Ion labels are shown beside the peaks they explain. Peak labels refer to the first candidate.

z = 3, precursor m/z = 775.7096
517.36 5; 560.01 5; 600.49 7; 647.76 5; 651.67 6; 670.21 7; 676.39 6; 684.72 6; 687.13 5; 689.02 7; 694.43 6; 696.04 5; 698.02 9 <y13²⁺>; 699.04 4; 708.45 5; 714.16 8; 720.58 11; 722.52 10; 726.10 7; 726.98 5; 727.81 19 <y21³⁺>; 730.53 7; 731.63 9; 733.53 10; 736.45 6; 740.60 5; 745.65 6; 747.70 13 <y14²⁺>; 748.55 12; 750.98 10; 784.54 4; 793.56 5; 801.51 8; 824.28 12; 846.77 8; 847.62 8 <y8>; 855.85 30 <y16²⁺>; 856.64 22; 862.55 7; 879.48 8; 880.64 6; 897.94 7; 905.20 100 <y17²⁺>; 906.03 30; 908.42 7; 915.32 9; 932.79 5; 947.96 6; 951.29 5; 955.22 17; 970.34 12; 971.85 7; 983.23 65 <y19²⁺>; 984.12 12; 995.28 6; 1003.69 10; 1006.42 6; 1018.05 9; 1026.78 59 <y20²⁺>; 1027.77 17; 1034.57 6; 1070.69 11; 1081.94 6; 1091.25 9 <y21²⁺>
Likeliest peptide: SGESGVVDTVTLM(ox)EGEDGSKLAK
Confidence: probable, 90%
PTMs: oxidation on M13; Elemental formula: C95H161N25O40S; Calculated mass: 2324.1053 Da; Bonds covered: 8 of 22; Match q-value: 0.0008

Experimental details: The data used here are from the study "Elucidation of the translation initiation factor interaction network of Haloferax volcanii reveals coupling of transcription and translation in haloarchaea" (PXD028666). Derived from Haloferax volcanii. Sample conditions: material: cytoplasmic extract, nickel affinity eluate; extract: His6-tag co-affinity isolation, tryptic digest. Proteolysis: trypsin. The instrument was LTQ Orbitrap Velos, and the fragmentation method was CID. Fragment masses are of low resolution, good to about 0.5 m/z.